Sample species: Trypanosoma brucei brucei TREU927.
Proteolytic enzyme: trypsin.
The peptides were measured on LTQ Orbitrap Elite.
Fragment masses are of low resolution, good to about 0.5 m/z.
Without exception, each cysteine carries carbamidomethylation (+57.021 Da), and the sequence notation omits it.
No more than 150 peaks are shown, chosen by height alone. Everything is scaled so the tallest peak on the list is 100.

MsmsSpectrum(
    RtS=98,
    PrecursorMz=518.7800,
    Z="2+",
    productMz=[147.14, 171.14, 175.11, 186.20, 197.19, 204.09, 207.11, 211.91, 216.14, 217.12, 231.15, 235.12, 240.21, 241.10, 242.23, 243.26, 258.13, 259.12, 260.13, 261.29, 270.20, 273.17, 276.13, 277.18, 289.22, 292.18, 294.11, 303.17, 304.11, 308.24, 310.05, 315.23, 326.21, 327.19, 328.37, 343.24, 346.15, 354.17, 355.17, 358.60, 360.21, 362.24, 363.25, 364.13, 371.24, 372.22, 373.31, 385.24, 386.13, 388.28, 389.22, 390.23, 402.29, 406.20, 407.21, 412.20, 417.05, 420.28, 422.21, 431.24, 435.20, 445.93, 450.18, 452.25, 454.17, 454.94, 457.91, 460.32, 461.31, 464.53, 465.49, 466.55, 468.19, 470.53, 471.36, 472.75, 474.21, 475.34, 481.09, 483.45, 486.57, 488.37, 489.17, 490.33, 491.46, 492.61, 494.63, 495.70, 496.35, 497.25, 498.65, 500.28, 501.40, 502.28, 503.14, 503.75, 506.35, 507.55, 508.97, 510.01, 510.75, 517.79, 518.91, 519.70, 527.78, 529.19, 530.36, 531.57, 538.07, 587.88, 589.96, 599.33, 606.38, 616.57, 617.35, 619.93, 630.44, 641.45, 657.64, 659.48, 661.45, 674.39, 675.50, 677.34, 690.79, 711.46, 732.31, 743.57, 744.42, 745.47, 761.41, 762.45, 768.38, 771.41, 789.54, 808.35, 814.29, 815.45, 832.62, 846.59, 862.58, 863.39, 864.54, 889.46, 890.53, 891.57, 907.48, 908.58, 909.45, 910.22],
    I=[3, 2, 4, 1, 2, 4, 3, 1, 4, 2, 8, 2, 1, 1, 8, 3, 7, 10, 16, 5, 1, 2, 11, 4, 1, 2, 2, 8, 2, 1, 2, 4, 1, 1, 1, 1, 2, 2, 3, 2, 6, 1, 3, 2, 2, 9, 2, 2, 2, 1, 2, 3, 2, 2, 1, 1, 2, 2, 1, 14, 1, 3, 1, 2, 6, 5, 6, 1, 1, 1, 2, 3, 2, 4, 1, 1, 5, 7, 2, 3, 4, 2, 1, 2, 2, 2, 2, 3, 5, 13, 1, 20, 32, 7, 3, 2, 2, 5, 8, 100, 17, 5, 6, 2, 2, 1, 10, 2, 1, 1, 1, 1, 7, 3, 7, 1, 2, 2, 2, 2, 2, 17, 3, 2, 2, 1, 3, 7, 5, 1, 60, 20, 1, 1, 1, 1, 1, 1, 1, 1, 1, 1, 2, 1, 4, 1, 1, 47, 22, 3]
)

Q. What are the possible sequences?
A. KFSGSVAANR
Conf.: 0.99

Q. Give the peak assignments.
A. precursor-H2O++ (510.01) | y8 (761.41) | y9 (908.58) | y9 M+1 (909.45) | y8 M+1 (762.45) | precursor-NH3++ (510.75) | y7 (674.39) | y4 (431.24) | b2 (276.13) | b2-NH3 (259.12) | y5 (530.36) | y8-H2O++ (372.22) | b2-H2O (258.13) | b6 (606.38) | y6 (617.35) | y3 (360.21) | y9-H2O (890.53) | y1 (175.11) | y7 M+1 (675.50) | b3 (363.25) | b3-NH3 (346.15) | b4-H2O (402.29) | b5-NH3 (490.33) | y9-H2O M+1 (891.57)

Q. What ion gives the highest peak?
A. The ion observed at m/z 510.01 is precursor-H2O++. It represents the whole peptide after loss of water.

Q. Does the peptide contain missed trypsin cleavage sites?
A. Yes, 1; the enzyme did not cut after K1.